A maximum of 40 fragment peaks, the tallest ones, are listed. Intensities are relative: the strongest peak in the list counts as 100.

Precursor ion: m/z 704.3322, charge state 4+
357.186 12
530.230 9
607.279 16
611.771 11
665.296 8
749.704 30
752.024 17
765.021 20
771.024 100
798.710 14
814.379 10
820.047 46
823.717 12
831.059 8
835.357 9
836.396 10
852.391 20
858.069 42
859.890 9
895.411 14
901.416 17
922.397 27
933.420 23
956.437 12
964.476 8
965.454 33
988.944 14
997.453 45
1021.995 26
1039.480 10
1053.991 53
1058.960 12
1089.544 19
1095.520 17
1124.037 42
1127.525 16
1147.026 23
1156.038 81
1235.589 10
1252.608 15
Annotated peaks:
m/z 530.230: y9(2+)
m/z 607.279: y5
m/z 611.771: y10(2+)
m/z 665.296: y17(3+)
m/z 752.024: y19(3+)
m/z 771.024: y20(3+)
m/z 820.047: y21(3+)
m/z 835.357: y7
m/z 858.069: y22(3+)
m/z 859.890: y15(2+)
m/z 901.416: y16-64(2+)
m/z 922.397: y8
m/z 933.420: y16(2+)
m/z 965.454: y17-64(2+)
m/z 988.944: y17-17(2+)
m/z 997.453: y17(2+)
m/z 1021.995: y18-64(2+)
m/z 1053.991: y18(2+)
m/z 1095.520: b19-18(2+)
m/z 1124.037: y20-64(2+)
m/z 1127.525: y19(2+)
m/z 1147.026: y20-18(2+)
m/z 1156.038: y20(2+)
Call: LENFGFIQFRPGGEYHSNNPEM[Oxidation]SK, high
PTMs: oxidation on M22 | Calculated mass: 2813.2868 Da | Precursor error: +4.6 ppm | Bonds covered: 13 of 23 | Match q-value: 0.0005 | Order not shown by the fragments: L1-E2, R10-E14, P20-K24

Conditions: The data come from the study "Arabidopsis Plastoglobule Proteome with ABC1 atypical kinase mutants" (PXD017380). The analysed material came from Arabidopsis thaliana. Sample conditions: strain: Col-0; time: 2.5 weeks growth; medium: soil, 16 hour photoperiod. enzyme=trypsin. MS/MS acquired on Q Exactive.